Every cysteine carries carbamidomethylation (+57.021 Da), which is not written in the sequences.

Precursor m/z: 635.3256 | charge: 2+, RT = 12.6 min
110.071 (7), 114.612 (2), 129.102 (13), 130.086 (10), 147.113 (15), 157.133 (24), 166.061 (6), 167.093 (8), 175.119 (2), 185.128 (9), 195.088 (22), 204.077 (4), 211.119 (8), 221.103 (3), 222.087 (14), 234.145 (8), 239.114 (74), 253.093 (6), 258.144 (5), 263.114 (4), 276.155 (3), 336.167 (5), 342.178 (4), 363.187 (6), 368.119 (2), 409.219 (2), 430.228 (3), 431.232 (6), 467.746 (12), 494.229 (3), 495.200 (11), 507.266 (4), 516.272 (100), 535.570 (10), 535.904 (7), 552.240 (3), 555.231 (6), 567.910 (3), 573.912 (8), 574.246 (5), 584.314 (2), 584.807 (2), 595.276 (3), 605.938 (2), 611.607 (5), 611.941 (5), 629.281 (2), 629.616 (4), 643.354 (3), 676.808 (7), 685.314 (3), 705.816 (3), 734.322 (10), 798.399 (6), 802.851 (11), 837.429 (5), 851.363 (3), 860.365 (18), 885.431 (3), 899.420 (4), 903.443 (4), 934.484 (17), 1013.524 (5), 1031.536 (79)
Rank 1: THPPSGSSTALSK (confidence 99%)
PTMs: none
Calculated mass: 1268.6361 Da
Mass error: +0.4 ppm
Backbone bonds with an ion: 5 of 12
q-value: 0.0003
Protein: U5 snRNP-specific protein-like factor and related proteins (A0A0F7SEU5)
Location: 5-17
Neutral mass: 1268.637 Da
Assigned peaks: y1+ (147.113), y2+ (234.145), y9+ (837.429), y10+ (934.484), y10++ (467.746), y11+ (1031.536), y11++ (516.272), b2+ (239.114), b3+ (336.167), y1-H2O+ (129.102), y1-NH3+ (130.086), y11-H2O+ (1013.524), y11-H2O++ (507.266), b2-H2O+ (221.103), a2+ (211.119), int(AL-CO) (157.133), int(AL) (185.128), imm(H) (110.071)

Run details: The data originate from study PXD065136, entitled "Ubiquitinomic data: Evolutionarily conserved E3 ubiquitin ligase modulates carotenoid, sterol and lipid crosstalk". Sample from Phaffia rhodozyma. Sample details: strain: CBS 6938; material: cells; time: 12 h culture; extract: K-ε-GG ubiquitin remnant peptide enrichment. The peptides come from proteins digested with trypsin. Spectra were recorded on Q Exactive HF-X using HCD fragmentation.